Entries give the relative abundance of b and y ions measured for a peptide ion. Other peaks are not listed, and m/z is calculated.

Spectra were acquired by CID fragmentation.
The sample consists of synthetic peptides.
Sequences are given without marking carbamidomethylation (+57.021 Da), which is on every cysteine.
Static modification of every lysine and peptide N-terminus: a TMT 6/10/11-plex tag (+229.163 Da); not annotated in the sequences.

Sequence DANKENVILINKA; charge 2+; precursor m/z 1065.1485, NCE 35
345.197 5 b1
416.234 2 b2
447.313 8 y2
530.277 3 b3
561.356 33 y3
565.814 5 b6^2+
615.348 8 b7^2+
671.890 14 b8^2+
674.440 22 y4
728.432 14 b9^2+
784.974 6 b10^2+
787.524 34 y5
800.514 7 y10^2+
841.996 5 b11^2+
857.535 13 y11^2+
887.535 12 b4
893.054 100 y12^2+
900.608 22 y6
999.676 15 y7
1016.578 18 b5
1020.625 42 b12^2+
1113.719 19 y8
1130.621 17 b6
1229.689 26 b7
1242.762 10 y9
1342.773 31 b8
1455.857 29 b9
1568.941 25 b10
1600.020 3 y10
1682.984 8 b11
1714.063 2 y11
1785.100 4 y12

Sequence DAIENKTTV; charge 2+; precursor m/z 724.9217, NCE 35
345.197 56 b1
416.234 46 b2
529.318 40 b3
552.827 3 y8^2+
565.335 44 b6^2+
615.858 100 b7^2+
658.361 68 b4
666.382 77 b8^2+
677.440 37 y4
772.404 15 b5
791.482 59 y5
920.525 57 y6
1033.609 27 y7
1104.646 51 y8
1129.662 3 b6

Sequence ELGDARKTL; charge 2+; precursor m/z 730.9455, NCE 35
359.213 9 b1
409.276 26 y5^2+
436.245 1 b6^2+
466.790 1 y6^2+
472.297 7 b2
495.301 3 y7^2+
529.318 7 b3
551.843 38 y8^2+
590.407 9 y3
614.874 6 b7^2+
644.345 100 b4
665.398 28 b8^2+
715.382 8 b5
746.509 3 y4
817.546 83 y5
871.484 4 b6
932.573 3 y6
989.594 6 y7
1102.678 6 y8

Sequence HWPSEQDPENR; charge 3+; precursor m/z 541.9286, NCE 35
175.119 2 y1
258.132 8 y4^2+
277.158 4 b2^2+
289.162 14 y2
315.646 2 y5^2+
325.684 9 b3^2+
367.229 30 b1
369.200 11 b4^2+
379.675 1 y6^2+
418.204 4 y3
433.722 23 b5^2+
444.196 1 y7^2+
487.712 1 y8^2+
497.751 18 b6^2+
515.257 100 y4
553.308 46 b2
555.264 45 b7^2+
629.278 14 y10^2+
630.284 24 y5
650.361 2 b3
668.312 14 b9^2+
725.333 5 b10^2+
737.393 6 b4
758.343 17 y6
866.436 7 b5
887.385 8 y7
974.417 6 y8
1071.470 2 y9
1109.521 3 b7

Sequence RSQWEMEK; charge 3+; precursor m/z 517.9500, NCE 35
193.639 3 b1^2+
237.155 3 b2^2+
301.185 12 b3^2+
318.683 4 y3^2+
376.276 65 y1
386.271 6 b1
394.224 13 b4^2+
458.746 100 b5^2+
473.303 9 b2
476.244 38 y5^2+
505.318 54 y2
524.266 7 b6^2+
583.789 3 y7^2+
588.787 35 b7^2+
601.362 7 b3
636.359 83 y3
765.401 16 y4
787.441 4 b4
916.484 7 b5
951.481 4 y5
1176.567 3 b7

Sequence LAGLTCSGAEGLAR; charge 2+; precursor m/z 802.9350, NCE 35
246.156 1 y2
343.254 48 b1
359.240 2 y3
414.291 40 b2
416.262 52 y4
471.313 42 b3
545.304 6 y5
584.397 45 b4
616.341 4 y6
631.812 2 y13^2+
673.363 13 y7
685.445 31 b5
760.395 23 y8
845.475 16 b6
920.425 32 y9
932.507 13 b7
989.529 14 b8
1021.473 66 y10
1060.566 22 b9
1134.557 17 y11
1189.608 55 b10
1191.579 72 y12
1246.630 16 b11
1262.616 100 y13
1359.714 16 b12
1430.751 18 b13

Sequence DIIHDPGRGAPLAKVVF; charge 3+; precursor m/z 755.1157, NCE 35
345.197 2 b1
458.281 3 b2
571.365 4 b3
708.424 2 b4
721.481 100 y4
823.451 64 b5
846.991 1 y14^2+
903.533 1 y15^2+
960.075 1 y16^2+
1002.655 2 y7
1130.714 1 y9